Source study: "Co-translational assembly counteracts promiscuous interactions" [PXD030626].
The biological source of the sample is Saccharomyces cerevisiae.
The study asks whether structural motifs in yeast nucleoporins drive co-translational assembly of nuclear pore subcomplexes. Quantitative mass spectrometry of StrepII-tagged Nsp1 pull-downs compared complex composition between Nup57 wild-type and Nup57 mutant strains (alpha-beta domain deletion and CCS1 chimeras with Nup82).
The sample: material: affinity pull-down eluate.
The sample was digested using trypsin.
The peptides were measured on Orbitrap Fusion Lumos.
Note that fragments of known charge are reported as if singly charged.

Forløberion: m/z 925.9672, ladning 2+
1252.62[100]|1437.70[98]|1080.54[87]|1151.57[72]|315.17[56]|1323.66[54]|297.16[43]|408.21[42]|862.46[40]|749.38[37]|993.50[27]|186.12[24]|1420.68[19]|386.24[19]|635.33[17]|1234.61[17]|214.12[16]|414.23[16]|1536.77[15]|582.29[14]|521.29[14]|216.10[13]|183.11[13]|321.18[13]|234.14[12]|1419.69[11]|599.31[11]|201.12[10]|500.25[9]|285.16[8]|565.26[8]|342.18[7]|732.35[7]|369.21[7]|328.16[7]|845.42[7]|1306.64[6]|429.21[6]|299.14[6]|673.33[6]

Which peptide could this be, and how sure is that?
1) VTNVNATASMLNNISSSK (confidence 0.99)

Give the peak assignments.
183.11,b2-H2O
186.12,internal NV-CO
201.12,b2
214.12,internal NV
216.10,internal TN
234.14,y2
285.16,internal VNA
297.16,b3-H2O
315.17,b3
321.18,y3
328.16,internal NVN
342.18,internal LNN
386.24,a4
408.21,y4
414.23,b4
429.21,internal TNVN
521.29,y5
582.29,b6-NH3
599.31,b6
635.33,y6
732.35,y7-NH3
749.38,y7
862.46,y8
993.50,y9
1080.54,y10
1151.57,y11
1234.61,y12-H2O
1252.62,y12
1306.64,y13-NH3
1323.66,y13
1419.69,y14-H2O
1420.68,y14-NH3
1437.70,y14
1536.77,y15

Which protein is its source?
SAGA complex/transcription factor TFIID complex subunit TAF12 (TAF12, Q03761), residues 334 to 351.